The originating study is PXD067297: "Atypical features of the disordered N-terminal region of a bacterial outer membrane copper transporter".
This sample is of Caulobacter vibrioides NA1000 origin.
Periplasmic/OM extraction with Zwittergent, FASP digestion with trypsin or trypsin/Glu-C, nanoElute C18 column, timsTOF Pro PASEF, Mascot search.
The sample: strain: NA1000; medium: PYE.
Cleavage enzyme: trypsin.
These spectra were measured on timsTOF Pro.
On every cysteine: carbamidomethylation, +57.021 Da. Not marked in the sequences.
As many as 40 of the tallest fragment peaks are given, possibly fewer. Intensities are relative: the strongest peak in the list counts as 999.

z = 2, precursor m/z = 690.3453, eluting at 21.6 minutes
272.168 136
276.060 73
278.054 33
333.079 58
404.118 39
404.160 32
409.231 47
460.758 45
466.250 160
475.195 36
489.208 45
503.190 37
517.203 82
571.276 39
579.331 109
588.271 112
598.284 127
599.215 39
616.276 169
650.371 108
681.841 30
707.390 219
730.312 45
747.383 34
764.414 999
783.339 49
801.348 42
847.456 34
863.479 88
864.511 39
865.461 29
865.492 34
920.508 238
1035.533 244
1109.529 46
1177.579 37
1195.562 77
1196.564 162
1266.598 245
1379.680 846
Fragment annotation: 272.17 -> y(2) | 409.23 -> y(3) | 466.25 -> y(4) | 579.33 -> y(5) | 650.37 -> y(6) | 707.39 -> y(7) | 764.41 -> y(8) | 863.48 -> y(9) | 920.51 -> y(10) | 460.76 -> y(10)^2+ | 1035.53 -> y(11) | 1195.56 -> y(12) | 598.28 -> y(12)^2+ | 1266.60 -> y(13) | 517.20 -> b(5) | 616.28 -> b(6) | 730.31 -> b(8) | 801.35 -> b(9) | 747.38 -> y(8)-NH3 | 783.34 -> b(9)-H2O | 489.21 -> a(5) | 681.84 -> prec-NH3^2+ | 1379.68 -> prec
Leading candidate: IACDGVGGALGHPR
Probability: 0.99
Modifications: only the fixed ones
Chemical formula: C57H94N20O18S
Calculated monoisotopic mass: 1378.6776 Da
Intensity explained: 83%
Cleavages seen: 12 of 13
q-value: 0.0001
Species: Caulobacter vibrioides
Residues the ladder does not order: P13-R14